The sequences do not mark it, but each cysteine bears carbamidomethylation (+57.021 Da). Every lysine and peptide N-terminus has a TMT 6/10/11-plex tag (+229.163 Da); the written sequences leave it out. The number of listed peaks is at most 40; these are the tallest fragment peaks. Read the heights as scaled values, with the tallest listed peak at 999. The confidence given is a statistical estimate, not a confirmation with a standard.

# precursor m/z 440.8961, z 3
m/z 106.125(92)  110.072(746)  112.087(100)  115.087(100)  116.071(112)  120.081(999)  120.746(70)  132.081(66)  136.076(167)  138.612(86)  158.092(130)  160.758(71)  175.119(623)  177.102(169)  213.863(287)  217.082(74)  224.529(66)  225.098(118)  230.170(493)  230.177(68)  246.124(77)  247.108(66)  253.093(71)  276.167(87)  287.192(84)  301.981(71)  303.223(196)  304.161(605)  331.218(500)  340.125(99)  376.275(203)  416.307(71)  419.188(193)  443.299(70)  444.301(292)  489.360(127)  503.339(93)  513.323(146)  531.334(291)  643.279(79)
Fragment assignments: y1 +R 175.119; y2 +E 304.161; y3 +D 419.188; y5 +SH 643.279; b1 +T 331.218; b2 +I 444.301; b3 +S 531.334; y1-NH3 158.092; b3-H2O 513.323; a1 303.223; a2 416.307; a3 503.339; int SH 225.098; int HD 253.093; int SHD 340.125; immonium H 110.072; immonium R-NH3 112.087; immonium F 120.081; tag ion 230.170
Best hit: TISFSHDER
Probability correct: 99%
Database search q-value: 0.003 | Order taken from the database: S5-H6

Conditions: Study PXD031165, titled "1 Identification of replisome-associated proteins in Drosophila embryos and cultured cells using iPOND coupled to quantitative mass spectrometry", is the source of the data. In terms of species, the sample is from Drosophila melanogaster. The sample: material: whole embryos; time: 3-5 h after egg laying (post-MZT); extract: iPOND streptavidin pull-down of EdU-labelled nascent chromatin; multiplexed conditions: EdU pulse and thymidine chase replicates. Enzyme used for proteolysis: trypsin. The fragmentation method was HCD.